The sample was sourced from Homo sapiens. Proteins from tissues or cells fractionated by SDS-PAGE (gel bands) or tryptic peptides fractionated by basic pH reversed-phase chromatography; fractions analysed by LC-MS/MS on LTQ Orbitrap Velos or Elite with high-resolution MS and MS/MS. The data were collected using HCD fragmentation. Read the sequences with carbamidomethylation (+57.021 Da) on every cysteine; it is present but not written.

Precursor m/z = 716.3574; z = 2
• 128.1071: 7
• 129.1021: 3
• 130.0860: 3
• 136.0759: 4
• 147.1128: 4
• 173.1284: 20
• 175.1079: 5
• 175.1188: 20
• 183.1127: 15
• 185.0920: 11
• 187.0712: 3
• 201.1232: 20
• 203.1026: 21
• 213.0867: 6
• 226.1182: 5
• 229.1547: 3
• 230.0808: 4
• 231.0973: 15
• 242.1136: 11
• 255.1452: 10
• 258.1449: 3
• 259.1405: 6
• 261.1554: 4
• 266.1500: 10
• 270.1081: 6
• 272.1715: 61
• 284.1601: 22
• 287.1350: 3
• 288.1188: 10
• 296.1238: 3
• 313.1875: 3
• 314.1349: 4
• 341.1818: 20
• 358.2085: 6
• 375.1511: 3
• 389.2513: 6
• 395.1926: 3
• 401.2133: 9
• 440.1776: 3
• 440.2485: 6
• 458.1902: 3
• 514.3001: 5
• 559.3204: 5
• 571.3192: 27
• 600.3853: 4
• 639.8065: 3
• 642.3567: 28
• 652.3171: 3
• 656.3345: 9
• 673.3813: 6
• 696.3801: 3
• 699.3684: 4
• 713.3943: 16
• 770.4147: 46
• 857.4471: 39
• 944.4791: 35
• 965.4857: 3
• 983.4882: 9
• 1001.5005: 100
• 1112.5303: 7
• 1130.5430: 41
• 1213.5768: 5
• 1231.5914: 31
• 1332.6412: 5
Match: VTTEGSSGAAGLEPR [confident, 99%]
Mods: none; Molecular formula: C58H98N18O24; Calculated monoisotopic mass: 1430.7001 Da; Mass error: +0.1 ppm; Share of listed intensity explained: 80%; Bonds covered: 14 of 14; Protein match: FYVE, RhoGEF and PH domain-containing protein 3 (FGD3, Q5JSP0); Residues: 509-523; Stretches of unproven order: none
Peak labels:
mz,ion
175.1188,y(1)
272.1715,y(2)
401.2133,y(3)
514.3001,y(4)
571.3192,y(5)
642.3567,y(6)
713.3943,y(7)
770.4147,y(8)
857.4471,y(9)
944.4791,y(10)
1001.5005,y(11)
1130.5430,y(12)
1231.5914,y(13)
1332.6412,y(14)
201.1232,b(2)
255.1452,y(2)-NH3
983.4882,y(11)-H2O
1112.5303,y(12)-H2O
1213.5768,y(13)-H2O
183.1127,b(2)-H2O
284.1601,b(3)-H2O
173.1284,a(2)
175.1079,int. TT-CO
185.0920,int. TT-H2O
187.0712,int. EG
203.1026,int. TT
213.0867,int. TE-H2O
231.0973,int. TE
270.1081,int. TEG-H2O
287.1350,int. SGAA
288.1188,int. TEG
313.1875,int. AAGL
375.1511,int. TEGS